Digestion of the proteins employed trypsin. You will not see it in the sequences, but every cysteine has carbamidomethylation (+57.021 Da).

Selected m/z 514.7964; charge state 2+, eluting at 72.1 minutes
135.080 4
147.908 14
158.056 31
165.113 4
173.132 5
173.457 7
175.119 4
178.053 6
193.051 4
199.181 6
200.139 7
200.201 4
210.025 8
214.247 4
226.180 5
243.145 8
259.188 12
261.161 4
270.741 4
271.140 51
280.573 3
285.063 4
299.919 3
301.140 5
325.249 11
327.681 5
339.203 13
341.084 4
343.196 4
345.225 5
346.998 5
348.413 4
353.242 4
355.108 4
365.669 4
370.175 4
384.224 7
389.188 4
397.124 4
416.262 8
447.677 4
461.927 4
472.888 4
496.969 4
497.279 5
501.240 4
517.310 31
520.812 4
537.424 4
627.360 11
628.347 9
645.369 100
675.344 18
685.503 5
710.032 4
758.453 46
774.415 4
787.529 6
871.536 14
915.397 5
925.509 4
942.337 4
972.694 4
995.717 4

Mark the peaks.
175.12: y1
345.23: y3
416.26: y4
517.31: y5
645.37: y6
758.45: y7
871.54: y8
158.06: b1
271.14: b2
384.22: b3
627.36: y6-H2O
628.35: y6-NH3
243.15: a2
343.20: internal IQT

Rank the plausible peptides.
  (+43.01)-NLIQTAGLR (90%)

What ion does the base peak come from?
The signal at m/z 645.369 is annotated y6: the last 6 residues (QTAGLR), charge 1+.